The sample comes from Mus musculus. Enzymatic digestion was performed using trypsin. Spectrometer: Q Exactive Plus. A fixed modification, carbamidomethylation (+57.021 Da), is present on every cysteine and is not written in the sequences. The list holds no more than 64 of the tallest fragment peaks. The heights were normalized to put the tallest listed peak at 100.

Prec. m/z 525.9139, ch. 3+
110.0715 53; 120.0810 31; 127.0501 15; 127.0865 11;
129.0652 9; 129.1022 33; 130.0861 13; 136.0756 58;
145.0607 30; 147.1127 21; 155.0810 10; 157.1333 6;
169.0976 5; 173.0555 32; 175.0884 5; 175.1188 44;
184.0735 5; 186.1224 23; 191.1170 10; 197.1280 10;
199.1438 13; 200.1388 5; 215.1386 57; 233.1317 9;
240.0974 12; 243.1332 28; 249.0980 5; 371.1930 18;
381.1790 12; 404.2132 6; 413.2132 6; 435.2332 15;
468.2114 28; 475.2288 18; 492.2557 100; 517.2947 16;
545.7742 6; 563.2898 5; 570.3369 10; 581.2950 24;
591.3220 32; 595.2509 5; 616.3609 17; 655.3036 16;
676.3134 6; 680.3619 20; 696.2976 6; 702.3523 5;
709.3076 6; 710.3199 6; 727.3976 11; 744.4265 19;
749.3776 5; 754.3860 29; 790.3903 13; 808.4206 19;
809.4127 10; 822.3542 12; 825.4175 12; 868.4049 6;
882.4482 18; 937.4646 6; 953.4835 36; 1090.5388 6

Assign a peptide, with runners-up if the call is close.
DGGGAQHAQYVGPYR (prob. 99%)

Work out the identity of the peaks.
110.0715 (imm. H); 127.0865 (int GP-CO); 129.0652 (int GA); 136.0756 (imm. Y); 145.0607 (a2); 155.0810 (int GP); 173.0555 (b2); 175.1188 (y1); 435.2332 (y3); 475.2288 (y4-NH3); 492.2557 (y4); 545.7742 (y9++); 591.3220 (y5); 702.3523 (y13++); 754.3860 (y6); 822.3542 (b9); 882.4482 (y7); 953.4835 (y8); 1090.5388 (y9)

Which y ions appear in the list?
y1, y3, y4, y5, y6, y7, y8, y9 and y13.

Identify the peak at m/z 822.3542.
The peak at m/z 822.3542 belongs to b9, i.e. the first 9 residues (DGGGAQHAQ), charge 1+.

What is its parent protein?
Serine/threonine-protein kinase BRSK2 (Brsk2, Q69Z98), residues 7 to 21.

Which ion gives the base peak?
m/z 492.2557, ion y4, the last 4 residues (GPYR), charge 1+.